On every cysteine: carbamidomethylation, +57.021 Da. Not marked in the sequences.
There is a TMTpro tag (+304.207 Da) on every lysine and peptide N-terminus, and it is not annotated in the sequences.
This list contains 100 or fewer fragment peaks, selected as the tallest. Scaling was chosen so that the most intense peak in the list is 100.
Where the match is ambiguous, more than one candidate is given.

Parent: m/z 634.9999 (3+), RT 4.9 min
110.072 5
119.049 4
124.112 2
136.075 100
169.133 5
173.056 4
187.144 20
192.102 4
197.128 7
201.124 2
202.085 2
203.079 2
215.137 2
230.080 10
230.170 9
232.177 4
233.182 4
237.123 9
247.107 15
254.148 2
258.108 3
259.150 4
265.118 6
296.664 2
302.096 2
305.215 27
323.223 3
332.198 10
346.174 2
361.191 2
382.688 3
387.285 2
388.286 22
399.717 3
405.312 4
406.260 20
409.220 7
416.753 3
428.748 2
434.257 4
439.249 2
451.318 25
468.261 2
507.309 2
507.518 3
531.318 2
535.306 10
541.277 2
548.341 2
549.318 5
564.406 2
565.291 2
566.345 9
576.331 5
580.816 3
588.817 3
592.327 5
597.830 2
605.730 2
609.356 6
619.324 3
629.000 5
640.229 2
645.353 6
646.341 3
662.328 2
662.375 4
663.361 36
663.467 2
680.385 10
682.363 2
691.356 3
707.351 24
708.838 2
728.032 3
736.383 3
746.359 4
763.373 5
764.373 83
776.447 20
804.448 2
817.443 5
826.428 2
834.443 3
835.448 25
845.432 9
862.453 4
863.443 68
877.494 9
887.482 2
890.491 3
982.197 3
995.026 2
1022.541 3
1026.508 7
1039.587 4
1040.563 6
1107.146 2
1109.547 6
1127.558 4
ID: TEGDGVYTLN(-17.03)DK - fair
Neutral mass: 1901.978 Da
Ion assignments: 136.075 -> imm. Y, 173.056 -> internal GD, 187.144 -> internal TL-CO, 197.128 -> internal TL-H2O, 215.137 -> internal TL, 237.123 -> internal YT-CO, 247.107 -> internal YT-H2O, 265.118 -> internal YT, 302.096 -> internal EGD, 305.215 -> intact tag, 406.260 -> b1, 439.249 -> y5 2+, 451.318 -> y1, 507.309 -> a2, 535.306 -> b2, 548.341 -> y2-H2O, 549.318 -> y2-NH3, 566.345 -> y2, 592.327 -> b3, 629.000 -> prec-H2O 3+, 645.353 -> y3-H2O, 646.341 -> y3-NH3, 663.361 -> y3, 707.351 -> b4, 736.383 -> a5, 746.359 -> b5-H2O, 764.373 -> b5, 776.447 -> y4, 835.448 -> a6, 845.432 -> b6-H2O, 863.443 -> b6, 877.494 -> y5, 1022.541 -> y6-H2O, 1026.508 -> b7, 1040.563 -> y6, 1109.547 -> b8-H2O, 1127.558 -> b8

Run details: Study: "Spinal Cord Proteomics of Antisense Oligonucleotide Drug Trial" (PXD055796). The biological source of the sample is Homo sapiens. The sample: run type: fraction series; material: spinal cord tissue; extract: high-pH reversed-phase peptide fraction; fraction: 55. enzyme=trypsin. Spectra were acquired by HCD fragmentation; the instrument was Orbitrap Astral.